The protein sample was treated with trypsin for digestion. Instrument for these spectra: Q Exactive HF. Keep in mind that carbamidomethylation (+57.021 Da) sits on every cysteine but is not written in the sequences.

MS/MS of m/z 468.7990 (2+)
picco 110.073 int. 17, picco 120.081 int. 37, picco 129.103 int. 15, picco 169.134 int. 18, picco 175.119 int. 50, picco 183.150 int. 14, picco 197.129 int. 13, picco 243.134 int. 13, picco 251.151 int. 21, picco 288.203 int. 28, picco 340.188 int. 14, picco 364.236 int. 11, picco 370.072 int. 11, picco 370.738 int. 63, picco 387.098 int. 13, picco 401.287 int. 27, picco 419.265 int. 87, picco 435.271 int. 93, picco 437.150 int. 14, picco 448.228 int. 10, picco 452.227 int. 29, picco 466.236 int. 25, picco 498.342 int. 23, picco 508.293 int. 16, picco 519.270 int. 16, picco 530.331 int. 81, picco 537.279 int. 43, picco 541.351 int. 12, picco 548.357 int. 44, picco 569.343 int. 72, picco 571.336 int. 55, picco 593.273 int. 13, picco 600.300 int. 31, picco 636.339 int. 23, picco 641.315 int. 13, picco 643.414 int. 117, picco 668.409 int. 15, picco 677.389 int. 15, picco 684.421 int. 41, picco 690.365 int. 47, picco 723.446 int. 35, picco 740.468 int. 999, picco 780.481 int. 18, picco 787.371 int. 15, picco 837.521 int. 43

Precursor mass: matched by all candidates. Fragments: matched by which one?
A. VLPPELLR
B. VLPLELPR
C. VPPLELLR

Option C.

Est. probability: 0.99
Fragment assignments: a2 at 169.13 | y1 at 175.12 | b2 at 197.13 | internal-LE at 243.13 | y2 at 288.20 | internal-PLE at 340.19 | y6^2 at 370.74 | y3 at 401.29 | y7^2 at 419.27 | y4 at 530.33 | y5 at 643.41 | y6-17 at 723.45 | y6 at 740.47 | y7 at 837.52